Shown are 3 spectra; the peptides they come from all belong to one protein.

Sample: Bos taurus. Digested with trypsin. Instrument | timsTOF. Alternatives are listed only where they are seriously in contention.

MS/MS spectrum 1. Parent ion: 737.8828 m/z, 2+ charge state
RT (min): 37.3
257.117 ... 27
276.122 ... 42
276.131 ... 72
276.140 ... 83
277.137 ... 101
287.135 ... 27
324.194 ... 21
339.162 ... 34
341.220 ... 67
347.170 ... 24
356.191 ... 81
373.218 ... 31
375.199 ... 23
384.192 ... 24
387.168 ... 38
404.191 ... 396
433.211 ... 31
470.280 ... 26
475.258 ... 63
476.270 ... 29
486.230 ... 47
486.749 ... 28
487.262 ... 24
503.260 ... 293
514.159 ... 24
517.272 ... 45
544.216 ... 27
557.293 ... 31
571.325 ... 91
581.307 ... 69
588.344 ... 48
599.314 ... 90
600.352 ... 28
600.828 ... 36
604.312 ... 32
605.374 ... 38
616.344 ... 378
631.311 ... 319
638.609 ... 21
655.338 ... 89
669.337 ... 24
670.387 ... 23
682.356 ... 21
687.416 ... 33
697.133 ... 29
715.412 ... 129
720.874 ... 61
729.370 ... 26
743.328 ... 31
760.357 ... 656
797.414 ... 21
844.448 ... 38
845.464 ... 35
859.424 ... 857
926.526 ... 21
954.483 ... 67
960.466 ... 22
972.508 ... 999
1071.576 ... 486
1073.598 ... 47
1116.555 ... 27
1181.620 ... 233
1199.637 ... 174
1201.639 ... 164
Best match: FQQVLVEQAQER 98%
Annotated peaks: b2 276.131 | y2-17 287.135 | QVL internal 341.220 | QQV internal 356.191 | b3-17 387.168 | b3 404.191 | b4-17 486.230 | b4 503.260 | b5-17 599.314 | b5 616.344 | y5 631.311 | y11-18(2+) 655.338 | a6 687.416 | b6 715.412 | precursor-17(2+) 729.370 | y6-17 743.328 | y6 760.357 | b7 844.448 | y7 859.424 | b8 972.508 | y9 1071.576 | y10-18 1181.620 | y10 1199.637

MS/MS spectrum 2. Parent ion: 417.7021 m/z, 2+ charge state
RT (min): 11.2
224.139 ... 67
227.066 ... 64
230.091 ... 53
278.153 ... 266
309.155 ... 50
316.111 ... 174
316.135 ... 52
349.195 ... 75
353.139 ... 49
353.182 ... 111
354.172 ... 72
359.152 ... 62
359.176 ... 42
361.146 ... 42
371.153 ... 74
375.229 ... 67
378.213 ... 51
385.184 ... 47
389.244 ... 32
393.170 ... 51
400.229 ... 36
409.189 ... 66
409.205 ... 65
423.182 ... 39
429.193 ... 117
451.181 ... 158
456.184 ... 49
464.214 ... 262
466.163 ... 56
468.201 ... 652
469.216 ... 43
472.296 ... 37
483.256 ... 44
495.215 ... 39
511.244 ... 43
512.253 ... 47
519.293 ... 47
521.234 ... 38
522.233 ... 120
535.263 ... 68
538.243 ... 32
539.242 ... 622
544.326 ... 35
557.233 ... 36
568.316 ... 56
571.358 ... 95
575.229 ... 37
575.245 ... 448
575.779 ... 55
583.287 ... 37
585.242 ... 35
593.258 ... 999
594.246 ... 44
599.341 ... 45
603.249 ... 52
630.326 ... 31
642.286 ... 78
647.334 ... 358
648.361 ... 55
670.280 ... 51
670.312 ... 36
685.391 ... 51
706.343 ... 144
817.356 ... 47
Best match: QLEDAMK 99%
Annotated peaks: b2-18 224.139 | y2 278.153 | EDA internal 316.111 | y3 349.195 | b3-18 353.182 | b3-17 354.172 | precursor-17(2+) 409.189 | y4 464.214 | b4-18 468.201 | b5-18 539.242 | y5-18 575.245 | y5 593.258 | b6-18 670.280 | y6 706.343

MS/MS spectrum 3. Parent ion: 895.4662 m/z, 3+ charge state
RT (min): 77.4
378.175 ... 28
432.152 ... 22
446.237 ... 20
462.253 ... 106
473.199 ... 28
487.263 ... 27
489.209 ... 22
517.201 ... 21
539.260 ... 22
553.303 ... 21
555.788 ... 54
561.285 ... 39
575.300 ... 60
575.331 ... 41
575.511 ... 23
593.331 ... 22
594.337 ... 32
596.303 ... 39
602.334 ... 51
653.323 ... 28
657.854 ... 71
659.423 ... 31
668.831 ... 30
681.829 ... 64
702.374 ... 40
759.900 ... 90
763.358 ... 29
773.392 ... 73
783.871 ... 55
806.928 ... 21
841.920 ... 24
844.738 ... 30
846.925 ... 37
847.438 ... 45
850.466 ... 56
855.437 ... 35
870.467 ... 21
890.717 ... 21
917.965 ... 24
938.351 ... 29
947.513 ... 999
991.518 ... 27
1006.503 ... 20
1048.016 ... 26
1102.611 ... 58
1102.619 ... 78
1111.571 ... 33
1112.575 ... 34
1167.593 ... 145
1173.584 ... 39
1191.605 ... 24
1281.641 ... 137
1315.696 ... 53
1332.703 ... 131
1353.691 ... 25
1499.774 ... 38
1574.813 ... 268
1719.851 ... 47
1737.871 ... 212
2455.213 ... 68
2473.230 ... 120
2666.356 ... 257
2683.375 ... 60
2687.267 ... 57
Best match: LVPVHLESQVTEANGYPFQLTVDK 99%
Annotated peaks: y4 462.253 | y9(2+) 555.788 | y10-18(2+) 575.300 | y5 575.331 | b11-18(2+) 593.331 | b11(2+) 602.334 | b12-18(2+) 657.854 | b6 659.423 | b13(2+) 702.374 | y7 850.466 | b17(2+) 917.965 | y8 947.513 | b18(2+) 991.518 | b10 1102.619 | y10 1167.593 | y11 1281.641 | b12-17 1315.696 | b12 1332.703 | b14-18 1499.774 | b15 1574.813 | b16-18 1719.851 | b16 1737.871 | y22-17 2455.213

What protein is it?
1-aminocyclopropane-1-carboxylate synthase homolog (inactive) like (ACCSL, A0AAA9T1J8).

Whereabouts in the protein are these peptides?
LVPVHLESQVTEANGYPFQLTVDK (419-442), FQQVLVEQAQER (683-694), QLEDAMK (698-704).

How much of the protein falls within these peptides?
43 of its 723 residues (6%).